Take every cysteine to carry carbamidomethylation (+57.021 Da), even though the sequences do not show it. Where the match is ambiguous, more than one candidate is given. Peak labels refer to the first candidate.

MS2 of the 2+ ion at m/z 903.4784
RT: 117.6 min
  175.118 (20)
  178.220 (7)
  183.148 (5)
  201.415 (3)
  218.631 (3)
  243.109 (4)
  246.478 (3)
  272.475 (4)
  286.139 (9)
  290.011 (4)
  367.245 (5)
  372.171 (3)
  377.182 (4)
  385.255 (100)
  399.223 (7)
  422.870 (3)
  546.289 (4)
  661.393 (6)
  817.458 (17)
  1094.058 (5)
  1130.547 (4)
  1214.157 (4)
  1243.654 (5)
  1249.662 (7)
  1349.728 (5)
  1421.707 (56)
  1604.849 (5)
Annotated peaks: 175.118 (y1 +R), 385.255 (y3 +PI), 817.458 (y13 2+), 286.139 (b3 +GDL), 399.223 (b4 +L), 546.289 (b5 +F), 1421.707 (b12), 367.245 (y3-H2O), 1130.547 (y9-NH3), 1243.654 (y10-NH3)
Potential peptides:
- GDLLFLTNFREDPIR (90%)
Chemical formula: C82H128N22O24
Calculated monoisotopic mass: 1804.9472 Da
Precursor mass error: -2.7 ppm
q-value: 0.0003
Protein: Signal peptidase complex catalytic subunit SEC11C (SEC11C, Q9BY50)
Protein positions: 76-90
Protein's organism: Homo sapiens
Neutral mass: 1804.942 Da
Order not shown by the fragments: G1-D2, L6-D12, P13-I14

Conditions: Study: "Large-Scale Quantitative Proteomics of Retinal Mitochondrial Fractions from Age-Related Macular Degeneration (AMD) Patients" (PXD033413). Biological source: Homo sapiens. Experimental condition: material: retinal pigment epithelium, organelle-enriched fraction; clinical group: no AMD (Minnesota Grading System stage 1). Proteins were subjected to digestion with trypsin. MS/MS acquired on Orbitrap Fusion Lumos.